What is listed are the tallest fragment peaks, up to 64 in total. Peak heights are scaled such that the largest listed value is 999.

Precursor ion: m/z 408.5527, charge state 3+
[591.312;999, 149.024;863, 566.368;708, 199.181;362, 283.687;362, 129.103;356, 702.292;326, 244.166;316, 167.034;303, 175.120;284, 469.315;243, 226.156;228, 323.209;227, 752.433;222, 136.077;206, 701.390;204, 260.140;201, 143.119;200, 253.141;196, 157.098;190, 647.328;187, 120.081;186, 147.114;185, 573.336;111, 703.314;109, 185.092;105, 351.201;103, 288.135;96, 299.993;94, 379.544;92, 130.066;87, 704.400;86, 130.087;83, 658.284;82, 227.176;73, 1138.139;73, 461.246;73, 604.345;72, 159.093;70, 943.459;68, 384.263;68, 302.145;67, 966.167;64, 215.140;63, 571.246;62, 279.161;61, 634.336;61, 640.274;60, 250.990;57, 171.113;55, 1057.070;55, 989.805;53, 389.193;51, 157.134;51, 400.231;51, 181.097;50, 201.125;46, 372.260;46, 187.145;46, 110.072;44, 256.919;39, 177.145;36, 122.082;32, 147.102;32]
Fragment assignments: y1 at 147.11, y2 at 244.17, y3 at 372.26, y4 at 469.32, y5 at 566.37, y5^2 at 283.69, y7 at 752.43, y10^3 at 379.54, b2 at 185.09, b6 at 658.28, y1-18 at 129.10, y1-17 at 130.09, y2-18 at 226.16, y8-17^2 at 461.25, b6-18 at 640.27, a2 at 157.10, int PPK at 323.21, Imm-W at 159.09
Peptide call: SPTWGEPPKPK
Probability: 99%
Close rivals: n/a
Mods: none | Elemental formula: C57H86N14O16 | Error: +1.3 ppm | Explained intensity: 35% | Taxon: Homo sapiens | Precursor neutral mass: 1222.636 Da | Residues whose order the peaks leave open: T3-W4, G5-E6

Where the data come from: The origin of the sample is Homo sapiens. Digested with trypsin. Fragmentation used: HCD.